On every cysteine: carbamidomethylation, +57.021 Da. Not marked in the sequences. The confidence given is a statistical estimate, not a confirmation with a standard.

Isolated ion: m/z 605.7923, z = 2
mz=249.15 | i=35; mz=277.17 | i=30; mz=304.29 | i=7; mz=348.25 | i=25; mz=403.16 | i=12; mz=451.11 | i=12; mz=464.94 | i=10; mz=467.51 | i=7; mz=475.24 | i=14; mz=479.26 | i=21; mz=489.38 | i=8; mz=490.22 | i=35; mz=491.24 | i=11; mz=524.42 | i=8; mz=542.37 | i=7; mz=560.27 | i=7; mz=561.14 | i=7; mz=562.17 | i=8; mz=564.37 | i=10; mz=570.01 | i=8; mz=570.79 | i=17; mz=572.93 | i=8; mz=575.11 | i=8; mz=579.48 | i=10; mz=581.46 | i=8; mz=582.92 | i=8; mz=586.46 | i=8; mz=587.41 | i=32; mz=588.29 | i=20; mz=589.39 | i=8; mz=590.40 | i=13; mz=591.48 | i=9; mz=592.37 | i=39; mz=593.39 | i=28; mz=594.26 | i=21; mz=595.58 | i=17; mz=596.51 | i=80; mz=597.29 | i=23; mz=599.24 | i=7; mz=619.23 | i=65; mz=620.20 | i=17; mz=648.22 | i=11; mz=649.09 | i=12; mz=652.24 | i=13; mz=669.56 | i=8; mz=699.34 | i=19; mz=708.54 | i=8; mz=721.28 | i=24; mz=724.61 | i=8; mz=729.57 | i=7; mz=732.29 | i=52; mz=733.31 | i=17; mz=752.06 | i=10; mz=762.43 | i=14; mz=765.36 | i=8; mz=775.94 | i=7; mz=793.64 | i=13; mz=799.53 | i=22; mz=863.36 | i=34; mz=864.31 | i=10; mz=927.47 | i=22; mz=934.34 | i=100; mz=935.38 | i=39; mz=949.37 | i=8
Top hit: YLAMIEGEER (prob. 0.99)
Theoretical neutral mass: 1209.5700 Da
Intensity explained: 54%
Bond coverage: 7 of 9
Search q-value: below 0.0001
Precursor neutral mass: 1209.570 Da
Order not shown by the fragments: G7-E8, E9-R10
Fragment matches:
mz=249.15 | i=35 | label=a2; mz=277.17 | i=30 | label=b2; mz=304.29 | i=7 | label=y2; mz=348.25 | i=25 | label=b3; mz=403.16 | i=12 | label=?; mz=451.11 | i=12 | label=?; mz=464.94 | i=10 | label=?; mz=467.51 | i=7 | label=?; mz=475.24 | i=14 | label=?; mz=479.26 | i=21 | label=b4; mz=489.38 | i=8 | label=?; mz=490.22 | i=35 | label=y4; mz=491.24 | i=11 | label=y4 13C; mz=524.42 | i=8 | label=y9 2+; mz=542.37 | i=7 | label=?; mz=560.27 | i=7 | label=?; mz=561.14 | i=7 | label=?; mz=562.17 | i=8 | label=?; mz=564.37 | i=10 | label=?; mz=570.01 | i=8 | label=?; mz=570.79 | i=17 | label=?; mz=572.93 | i=8 | label=?; mz=575.11 | i=8 | label=?; mz=579.48 | i=10 | label=?; mz=581.46 | i=8 | label=?; mz=582.92 | i=8 | label=?; mz=586.46 | i=8 | label=?; mz=587.41 | i=32 | label=?; mz=588.29 | i=20 | label=?; mz=589.39 | i=8 | label=?; mz=590.40 | i=13 | label=?; mz=591.48 | i=9 | label=?; mz=592.37 | i=39 | label=b5; mz=593.39 | i=28 | label=?; mz=594.26 | i=21 | label=?; mz=595.58 | i=17 | label=?; mz=596.51 | i=80 | label=parent-H2O 2+; mz=597.29 | i=23 | label=?; mz=599.24 | i=7 | label=?; mz=619.23 | i=65 | label=y5; mz=620.20 | i=17 | label=y5 13C; mz=648.22 | i=11 | label=?; mz=649.09 | i=12 | label=?; mz=652.24 | i=13 | label=?; mz=669.56 | i=8 | label=?; mz=699.34 | i=19 | label=?; mz=708.54 | i=8 | label=?; mz=721.28 | i=24 | label=b6; mz=724.61 | i=8 | label=?; mz=729.57 | i=7 | label=?; mz=732.29 | i=52 | label=y6; mz=733.31 | i=17 | label=y6 13C; mz=752.06 | i=10 | label=?; mz=762.43 | i=14 | label=?; mz=765.36 | i=8 | label=?; mz=775.94 | i=7 | label=?; mz=793.64 | i=13 | label=?; mz=799.53 | i=22 | label=?; mz=863.36 | i=34 | label=y7; mz=864.31 | i=10 | label=y7 13C; mz=927.47 | i=22 | label=?; mz=934.34 | i=100 | label=y8; mz=935.38 | i=39 | label=y8 13C; mz=949.37 | i=8 | label=?

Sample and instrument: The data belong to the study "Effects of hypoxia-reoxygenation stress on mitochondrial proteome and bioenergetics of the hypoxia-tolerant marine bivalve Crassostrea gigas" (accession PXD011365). Taxonomy: Magallana gigas. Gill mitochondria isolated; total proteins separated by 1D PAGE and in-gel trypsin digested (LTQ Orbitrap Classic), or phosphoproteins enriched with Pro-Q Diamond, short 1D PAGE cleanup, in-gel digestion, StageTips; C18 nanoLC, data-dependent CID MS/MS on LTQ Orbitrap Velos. Conditions of this sample: material: gill mitochondria; extract: phosphoprotein-enriched mitochondrial proteins. Protease for the digest: trypsin. MS2 resolution: low (0.5 m/z tolerance).